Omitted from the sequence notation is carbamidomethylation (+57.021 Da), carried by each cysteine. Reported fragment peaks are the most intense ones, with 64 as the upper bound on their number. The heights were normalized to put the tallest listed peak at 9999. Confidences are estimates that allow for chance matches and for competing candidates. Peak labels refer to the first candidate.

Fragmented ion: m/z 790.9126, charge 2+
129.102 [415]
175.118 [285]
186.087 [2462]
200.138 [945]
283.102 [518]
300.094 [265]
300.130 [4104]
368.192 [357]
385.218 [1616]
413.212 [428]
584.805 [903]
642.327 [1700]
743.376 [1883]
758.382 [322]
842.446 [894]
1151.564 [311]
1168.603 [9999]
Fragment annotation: 1168.603 -> y11 | 300.130 -> b3 | 186.087 -> b2 | 743.376 -> y7 | 642.327 -> y6 | 385.218 -> a4 | 584.805 -> y11++ | 842.446 -> y8 | 283.102 -> b3-NH3 | 413.212 -> b4 | 175.118 -> y1
Potential peptides:
1. GQNIPTQVTPQGNAR [99%]
PTMs: none
Calculated monoisotopic mass: 1579.8067 Da
Mass error: +2.5 ppm
Matched intensity: 90%
Bonds covered: 7 of 14
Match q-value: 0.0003
Precursor neutral mass: 1579.811 Da
Order taken from the database: G1-Q2, P5-Q7, P10-A14

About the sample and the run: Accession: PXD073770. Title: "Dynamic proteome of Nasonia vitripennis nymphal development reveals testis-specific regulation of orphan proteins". Organism: Nasonia vitripennis. Enzymatic digestion was performed using trypsin. The mass spectrometer was Q Exactive HF.